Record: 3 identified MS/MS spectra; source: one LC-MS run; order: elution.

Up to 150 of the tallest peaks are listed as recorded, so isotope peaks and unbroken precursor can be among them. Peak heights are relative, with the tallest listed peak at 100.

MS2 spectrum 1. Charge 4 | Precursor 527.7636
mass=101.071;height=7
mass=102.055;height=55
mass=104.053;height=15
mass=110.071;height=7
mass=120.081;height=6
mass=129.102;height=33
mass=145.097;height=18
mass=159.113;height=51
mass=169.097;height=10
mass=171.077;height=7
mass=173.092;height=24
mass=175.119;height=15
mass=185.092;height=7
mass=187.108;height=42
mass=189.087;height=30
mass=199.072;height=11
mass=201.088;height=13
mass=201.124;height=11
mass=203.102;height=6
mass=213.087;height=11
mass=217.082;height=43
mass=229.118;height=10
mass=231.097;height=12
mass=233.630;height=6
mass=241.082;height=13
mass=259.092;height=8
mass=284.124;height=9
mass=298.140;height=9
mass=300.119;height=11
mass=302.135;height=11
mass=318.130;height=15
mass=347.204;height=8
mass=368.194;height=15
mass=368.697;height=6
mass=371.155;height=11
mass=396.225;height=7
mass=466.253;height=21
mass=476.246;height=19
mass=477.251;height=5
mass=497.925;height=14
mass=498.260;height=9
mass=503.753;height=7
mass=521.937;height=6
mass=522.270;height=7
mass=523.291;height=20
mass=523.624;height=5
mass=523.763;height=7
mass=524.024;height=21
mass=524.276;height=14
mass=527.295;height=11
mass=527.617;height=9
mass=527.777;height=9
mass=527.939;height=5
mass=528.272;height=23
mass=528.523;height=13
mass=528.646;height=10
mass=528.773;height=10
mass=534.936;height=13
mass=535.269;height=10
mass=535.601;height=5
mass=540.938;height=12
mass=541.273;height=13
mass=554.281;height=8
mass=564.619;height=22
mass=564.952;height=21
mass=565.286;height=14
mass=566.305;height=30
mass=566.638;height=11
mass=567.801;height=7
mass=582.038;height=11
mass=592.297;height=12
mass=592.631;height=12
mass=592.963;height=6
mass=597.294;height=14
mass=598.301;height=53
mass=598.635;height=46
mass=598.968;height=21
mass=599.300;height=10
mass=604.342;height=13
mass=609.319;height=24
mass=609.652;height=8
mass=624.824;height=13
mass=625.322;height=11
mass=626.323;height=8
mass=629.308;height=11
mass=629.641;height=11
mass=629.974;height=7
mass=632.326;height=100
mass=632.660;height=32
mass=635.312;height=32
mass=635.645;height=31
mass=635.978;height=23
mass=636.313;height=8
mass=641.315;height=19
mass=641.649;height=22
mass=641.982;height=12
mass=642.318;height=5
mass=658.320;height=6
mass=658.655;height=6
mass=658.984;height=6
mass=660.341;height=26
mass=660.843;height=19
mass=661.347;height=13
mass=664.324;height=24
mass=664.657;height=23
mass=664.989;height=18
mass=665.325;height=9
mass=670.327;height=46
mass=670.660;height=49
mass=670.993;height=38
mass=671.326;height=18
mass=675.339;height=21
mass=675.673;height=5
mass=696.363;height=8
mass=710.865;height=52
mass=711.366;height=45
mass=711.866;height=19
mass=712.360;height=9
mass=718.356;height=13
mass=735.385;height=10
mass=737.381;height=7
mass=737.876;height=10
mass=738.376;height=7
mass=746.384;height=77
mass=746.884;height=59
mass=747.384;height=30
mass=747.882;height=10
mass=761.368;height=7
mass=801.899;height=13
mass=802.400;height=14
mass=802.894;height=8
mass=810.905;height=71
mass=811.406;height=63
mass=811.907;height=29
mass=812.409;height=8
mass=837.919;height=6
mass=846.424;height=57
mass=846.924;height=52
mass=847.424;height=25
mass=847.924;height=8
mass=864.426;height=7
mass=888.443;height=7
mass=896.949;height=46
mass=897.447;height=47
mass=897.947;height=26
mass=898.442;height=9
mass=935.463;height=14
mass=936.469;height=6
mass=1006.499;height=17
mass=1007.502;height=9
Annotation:
102.055	imm. E
104.053	imm. M
145.097	int(TA-28)
159.113	a2
169.097	b2-18
173.092	int(TA)
175.119	y1
187.108	b2
189.087	int(SE-28)
199.072	int(SE-18)
201.088	int(AE)
203.102	int(ET-28)
213.087	int(ET-18)
217.082	int(SE)
231.097	int(ET)
284.124	int(ETA-18)
298.140	b3-18
300.119	int(SET-18)
302.135	int(ETA)
318.130	int(SET)
347.204	y3
368.194	y6^2
368.697	y6^2 M+1
476.246	y4
477.251	y4 M+1
497.925	y14^3
498.260	y14^3 M+1
503.753	y9^2
540.938	y15^3
541.273	y15^3 M+1
564.619	y16^3
564.952	y16^3 M+1
565.286	y16^3 M+2
567.801	y10^2
598.301	y17^3
598.635	y17^3 M+1
598.968	y17^3 M+2
599.300	y17^3 M+3
604.342	y5
624.824	y11^2
625.322	y11^2 M+1
641.315	y18^3
641.649	y18^3 M+1
641.982	y18^3 M+2
642.318	y18^3 M+3
660.341	y12^2
660.843	y12^2 M+1
661.347	y12^2 M+2
670.327	y19^3
670.660	y19^3 M+1
670.993	y19^3 M+2
671.326	y19^3 M+3
710.865	y13^2
711.366	y13^2 M+1
711.866	y13^2 M+2
718.356	y6-17
735.385	y6
737.381	y14-18^2
737.876	y14-17^2
738.376	y14-17^2 M+1
746.384	y14^2
746.884	y14^2 M+1
747.384	y14^2 M+2
747.882	y14^2 M+3
801.899	y15-18^2
802.400	y15-18^2 M+1
810.905	y15^2
811.406	y15^2 M+1
811.907	y15^2 M+2
812.409	y15^2 M+3
846.424	y16^2
846.924	y16^2 M+1
847.424	y16^2 M+2
847.924	y16^2 M+3
864.426	y7
896.949	y17^2
897.447	y17^2 M+1
897.947	y17^2 M+2
898.442	y17^2 M+3
935.463	y8
936.469	y8 M+1
1006.499	y9
1007.502	y9 M+1
Interpretation: VSETAEATANKAAEMKEATR (confidence 0.99)
Theoretical neutral mass: 2107.0215 Da

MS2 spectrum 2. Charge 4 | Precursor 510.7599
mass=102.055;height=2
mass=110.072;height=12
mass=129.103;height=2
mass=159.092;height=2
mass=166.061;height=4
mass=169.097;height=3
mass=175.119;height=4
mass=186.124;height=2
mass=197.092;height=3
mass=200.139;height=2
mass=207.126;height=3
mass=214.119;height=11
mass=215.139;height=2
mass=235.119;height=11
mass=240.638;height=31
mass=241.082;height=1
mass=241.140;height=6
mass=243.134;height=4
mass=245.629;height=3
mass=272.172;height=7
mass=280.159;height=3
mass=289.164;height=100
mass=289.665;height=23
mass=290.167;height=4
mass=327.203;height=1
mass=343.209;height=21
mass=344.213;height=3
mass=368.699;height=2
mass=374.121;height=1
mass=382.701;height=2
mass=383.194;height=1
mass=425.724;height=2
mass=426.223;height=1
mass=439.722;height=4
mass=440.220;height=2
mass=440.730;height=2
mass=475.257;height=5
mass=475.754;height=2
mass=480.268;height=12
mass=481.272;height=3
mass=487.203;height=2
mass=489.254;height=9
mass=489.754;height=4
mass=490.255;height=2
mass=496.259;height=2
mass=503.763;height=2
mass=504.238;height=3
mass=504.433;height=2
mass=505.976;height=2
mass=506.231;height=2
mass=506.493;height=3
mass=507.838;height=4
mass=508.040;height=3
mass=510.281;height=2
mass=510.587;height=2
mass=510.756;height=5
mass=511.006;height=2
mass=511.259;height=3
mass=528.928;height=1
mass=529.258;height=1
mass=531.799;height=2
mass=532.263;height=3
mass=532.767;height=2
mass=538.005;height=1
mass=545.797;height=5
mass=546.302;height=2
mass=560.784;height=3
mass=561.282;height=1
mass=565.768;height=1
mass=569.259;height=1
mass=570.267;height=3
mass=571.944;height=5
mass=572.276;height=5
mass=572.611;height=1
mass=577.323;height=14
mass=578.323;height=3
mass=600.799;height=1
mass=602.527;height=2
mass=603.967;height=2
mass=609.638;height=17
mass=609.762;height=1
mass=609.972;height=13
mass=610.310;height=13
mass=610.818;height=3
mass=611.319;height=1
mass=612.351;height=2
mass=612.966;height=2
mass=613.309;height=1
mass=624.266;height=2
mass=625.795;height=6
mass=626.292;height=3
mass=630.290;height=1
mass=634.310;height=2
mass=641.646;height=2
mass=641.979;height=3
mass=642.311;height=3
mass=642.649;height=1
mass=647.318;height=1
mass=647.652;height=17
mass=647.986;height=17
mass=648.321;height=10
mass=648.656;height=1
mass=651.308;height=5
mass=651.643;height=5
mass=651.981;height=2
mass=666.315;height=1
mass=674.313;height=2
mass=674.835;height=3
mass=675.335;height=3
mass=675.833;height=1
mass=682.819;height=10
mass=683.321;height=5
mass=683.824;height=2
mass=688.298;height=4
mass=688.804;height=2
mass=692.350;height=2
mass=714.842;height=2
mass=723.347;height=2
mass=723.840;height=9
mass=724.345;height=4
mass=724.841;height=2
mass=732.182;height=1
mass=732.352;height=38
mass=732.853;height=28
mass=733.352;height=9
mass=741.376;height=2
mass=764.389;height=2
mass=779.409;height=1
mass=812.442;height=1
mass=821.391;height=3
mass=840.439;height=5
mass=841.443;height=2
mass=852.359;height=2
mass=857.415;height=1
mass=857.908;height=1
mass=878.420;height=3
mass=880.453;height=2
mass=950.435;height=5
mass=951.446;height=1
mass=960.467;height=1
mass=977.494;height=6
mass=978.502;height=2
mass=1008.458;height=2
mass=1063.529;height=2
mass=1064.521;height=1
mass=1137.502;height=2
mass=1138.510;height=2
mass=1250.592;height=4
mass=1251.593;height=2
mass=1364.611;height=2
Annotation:
102.055	imm. E
110.072	imm. H
169.097	int(AP)
175.119	y1
186.124	a2
197.092	b2-17
207.126	int(PH-28)
214.119	b2
215.139	int(LE-28)
235.119	int(PH)
240.638	y4^2
241.140	y4^2 M+1
243.134	int(LE)
272.172	y2
289.164	y5^2
289.665	y5^2 M+1
290.167	y5^2 M+2
327.203	b3
343.209	y3
344.213	y3 M+1
374.121	int(EED)
480.268	y4
481.272	y4 M+1
487.203	int(LEED)
489.254	b8^2
489.754	b8^2 M+1
490.255	b8^2 M+2
510.756	prec^4
511.006	prec^4 M+1
511.259	prec^4 M+2
528.928	y13^3
529.258	y13^3 M+1
532.263	y9^2
532.767	y9^2 M+1
545.797	b9^2
546.302	b9^2 M+1
571.944	y14^3
572.276	y14^3 M+1
572.611	y14^3 M+2
577.323	y5
578.323	y5 M+1
609.638	y15^3
609.972	y15^3 M+1
610.310	y15^3 M+2
612.351	b5
647.652	y16^3
647.986	y16^3 M+1
648.321	y16^3 M+2
648.656	y16^3 M+3
666.315	y11^2
674.835	b11^2
675.335	b11^2 M+1
675.833	b11^2 M+2
692.350	y6
714.842	y12^2
723.347	b12-18^2
723.840	b12-17^2
724.345	b12-17^2 M+1
724.841	b12-17^2 M+2
732.352	b12^2
732.853	b12^2 M+1
733.352	b12^2 M+2
812.442	a7
821.391	y7
840.439	b7
841.443	b7 M+1
857.415	y14^2
950.435	y8
951.446	y8 M+1
960.467	b8-17
977.494	b8
978.502	b8 M+1
Interpretation: VNLERPMHLEEDPHAPR (confidence 0.99)
Theoretical neutral mass: 2039.0007 Da

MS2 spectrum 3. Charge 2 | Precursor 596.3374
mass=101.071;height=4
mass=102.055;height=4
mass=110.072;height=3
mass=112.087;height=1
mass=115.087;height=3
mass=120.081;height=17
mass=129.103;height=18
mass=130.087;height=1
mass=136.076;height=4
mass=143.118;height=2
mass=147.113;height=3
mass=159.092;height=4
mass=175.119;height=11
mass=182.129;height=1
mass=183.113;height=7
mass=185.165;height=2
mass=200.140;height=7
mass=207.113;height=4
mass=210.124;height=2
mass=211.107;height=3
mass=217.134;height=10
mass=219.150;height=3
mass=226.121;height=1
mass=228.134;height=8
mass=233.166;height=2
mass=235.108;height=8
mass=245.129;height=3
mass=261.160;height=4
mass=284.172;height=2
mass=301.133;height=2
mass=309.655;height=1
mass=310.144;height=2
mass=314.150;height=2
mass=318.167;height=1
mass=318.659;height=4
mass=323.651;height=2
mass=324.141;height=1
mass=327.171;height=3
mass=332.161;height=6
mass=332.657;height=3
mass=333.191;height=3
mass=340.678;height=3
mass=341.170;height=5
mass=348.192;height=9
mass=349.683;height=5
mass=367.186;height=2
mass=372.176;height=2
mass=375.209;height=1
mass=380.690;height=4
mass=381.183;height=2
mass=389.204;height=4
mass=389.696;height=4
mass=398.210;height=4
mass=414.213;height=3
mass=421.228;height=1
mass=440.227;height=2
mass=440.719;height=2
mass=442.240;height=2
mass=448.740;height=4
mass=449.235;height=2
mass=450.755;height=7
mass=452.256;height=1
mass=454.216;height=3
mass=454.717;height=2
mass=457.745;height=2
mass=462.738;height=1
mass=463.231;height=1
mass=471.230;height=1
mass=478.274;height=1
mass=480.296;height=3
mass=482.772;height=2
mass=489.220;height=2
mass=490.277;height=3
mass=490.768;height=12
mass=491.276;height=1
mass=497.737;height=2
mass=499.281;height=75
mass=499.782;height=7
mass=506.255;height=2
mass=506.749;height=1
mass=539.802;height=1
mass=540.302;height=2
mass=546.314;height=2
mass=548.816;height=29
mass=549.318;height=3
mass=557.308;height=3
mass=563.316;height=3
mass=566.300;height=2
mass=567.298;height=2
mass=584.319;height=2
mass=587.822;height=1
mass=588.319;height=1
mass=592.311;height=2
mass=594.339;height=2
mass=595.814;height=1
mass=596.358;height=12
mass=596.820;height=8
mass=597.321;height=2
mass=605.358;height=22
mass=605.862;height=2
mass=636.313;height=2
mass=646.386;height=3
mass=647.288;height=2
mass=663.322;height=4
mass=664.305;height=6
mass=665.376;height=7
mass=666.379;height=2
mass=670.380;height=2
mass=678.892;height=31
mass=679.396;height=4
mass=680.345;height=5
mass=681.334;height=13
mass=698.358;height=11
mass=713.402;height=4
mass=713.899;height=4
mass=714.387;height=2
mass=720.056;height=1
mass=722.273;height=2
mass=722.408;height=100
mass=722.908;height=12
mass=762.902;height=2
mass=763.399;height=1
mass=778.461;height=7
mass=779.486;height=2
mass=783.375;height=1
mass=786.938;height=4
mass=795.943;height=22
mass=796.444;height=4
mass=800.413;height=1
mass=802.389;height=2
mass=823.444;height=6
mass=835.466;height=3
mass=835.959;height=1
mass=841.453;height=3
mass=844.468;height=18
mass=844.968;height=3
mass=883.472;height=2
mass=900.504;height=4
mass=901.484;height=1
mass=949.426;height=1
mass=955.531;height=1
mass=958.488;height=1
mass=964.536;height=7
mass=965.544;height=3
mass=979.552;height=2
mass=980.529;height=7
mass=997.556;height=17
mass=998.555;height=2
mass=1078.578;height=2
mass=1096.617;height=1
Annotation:
110.072	imm. H
129.103	y1-18
130.087	y1-17
147.113	y1
159.092	imm. W
200.140	a2
210.124	b2-18
211.107	b2-17
228.134	b2
284.172	y2
333.191	y6^2
414.213	b3
480.296	y4
482.772	y8^2
539.802	y9^2
587.822	prec-17^2
588.319	prec-17^2 M+1
594.339	y5
665.376	y6
666.379	y6 M+1
778.461	y7
964.536	y8
965.544	y8 M+1
1078.578	y9
Interpretation: INWLANPVHK (confidence 0.90)
Theoretical neutral mass: 1190.6560 Da
Further peaks fit a co-eluting peptide: QVKNNNPFSFLVPPKESQRR [z=4] - y1 175.119, y4 546.314, b5 584.319, b6 698.358, y7 900.504, y8 997.556, y9 1096.617

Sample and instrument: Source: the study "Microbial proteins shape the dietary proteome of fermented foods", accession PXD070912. Digestion protease: trypsin. MS instrument: Orbitrap Exploris 480 | fragmentation: HCD.